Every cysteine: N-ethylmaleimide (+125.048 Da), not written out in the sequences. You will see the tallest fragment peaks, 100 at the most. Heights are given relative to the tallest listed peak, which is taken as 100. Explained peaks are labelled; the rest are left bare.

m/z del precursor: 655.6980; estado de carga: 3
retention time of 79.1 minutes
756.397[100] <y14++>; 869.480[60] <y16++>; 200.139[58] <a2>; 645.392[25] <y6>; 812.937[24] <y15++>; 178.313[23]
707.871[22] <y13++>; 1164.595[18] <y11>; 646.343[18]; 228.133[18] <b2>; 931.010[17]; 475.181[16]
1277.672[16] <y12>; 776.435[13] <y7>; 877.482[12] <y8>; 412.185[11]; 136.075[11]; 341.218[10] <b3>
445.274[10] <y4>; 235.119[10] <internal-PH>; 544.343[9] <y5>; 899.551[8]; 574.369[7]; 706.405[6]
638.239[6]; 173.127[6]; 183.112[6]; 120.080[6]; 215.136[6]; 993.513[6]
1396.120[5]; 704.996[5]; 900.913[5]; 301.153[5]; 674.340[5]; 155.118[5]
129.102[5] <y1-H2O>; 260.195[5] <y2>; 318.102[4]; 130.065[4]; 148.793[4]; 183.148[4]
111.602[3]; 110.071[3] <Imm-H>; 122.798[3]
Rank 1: NLLLPHIDATTMTVGQLK [high, 99%]
Mods: none | Molecular formula: C87H149N23O26S | Explained intensity: 67% | Backbone bonds with an ion: 12 of 17 | Order not shown by the fragments: N1-L2, D8-T10, G15-Q16, L17-K18

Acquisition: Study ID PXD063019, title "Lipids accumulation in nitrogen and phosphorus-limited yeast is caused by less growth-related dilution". Organisms in this study: Yarrowia lipolytica and Rhodotorula toruloides. Recorded for this sample: strain: IFO0880; material: cells; method: label-free data-dependent acquisition, Orbitrap Fusion Lumos. Cleaved with trypsin. Note that fragmentation was by HCD.